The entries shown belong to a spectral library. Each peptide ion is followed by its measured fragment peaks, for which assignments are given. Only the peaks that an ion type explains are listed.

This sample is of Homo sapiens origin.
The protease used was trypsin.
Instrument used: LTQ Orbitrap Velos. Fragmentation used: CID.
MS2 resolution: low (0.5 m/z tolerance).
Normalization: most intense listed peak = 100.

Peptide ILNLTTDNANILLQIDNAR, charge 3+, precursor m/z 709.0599
[341.18,18] (b3)
[360.28,24] (y3)
[454.36,14] (b4)
[475.10,100] (y4)
[476.22,17] (y4 isotope)
[537.41,34] (b5-H2O)
[588.31,71] (y5)
[589.49,23] (y5 isotope)
[592.43,81] (b11²⁺)
[638.43,15] (b6-H2O)
[648.92,61] (b12²⁺)
[786.13,15] (y14²⁺)
[826.33,50] (b15²⁺)
[829.50,50] (y7)
[830.64,16] (y7 isotope)
[942.55,27] (y8)
[1070.64,31] (b10)
[1183.69,40] (b11)
[1184.70,16] (b11 isotope)
[1296.80,13] (b12)
Reliability: 0.99

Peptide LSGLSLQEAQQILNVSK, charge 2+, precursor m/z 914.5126
[333.29,17] (y3)
[343.28,14] (a4)
[447.40,100] (y4)
[560.33,65] (y5)
[561.52,30] (y5 isotope)
[571.56,19] (b6)
[673.59,45] (y6)
[681.64,18] (b7-H2O)
[801.79,41] (y7)
[810.63,15] (b8-H2O)
[881.64,25] (b9-H2O)
[905.71,17] (prec-H2O²⁺)
[929.62,20] (y8)
[1000.78,89] (y9)
[1001.79,21] (y9 isotope)
[1129.74,77] (y10)
[1130.90,53] (y10 isotope)
[1155.75,31] (b11)
[1156.83,21] (b11 isotope)
[1257.78,97] (y11)
[1258.77,44] (y11 isotope)
[1268.80,48] (b12)
[1269.88,38] (b12 isotope)
[1364.81,22] (b13-NH3)
[1365.92,19] (b13-NH3 isotope)
[1370.92,18] (y12)
[1381.90,47] (b13)
[1383.09,32] (b13 isotope)
[1458.06,37] (y13)
[1458.87,30] (y13 isotope)
[1496.02,18] (b14)
[1578.00,18] (b15-NH3)
[1594.99,30] (b15)
[1595.94,35] (b15 isotope)
Reliability: 0.99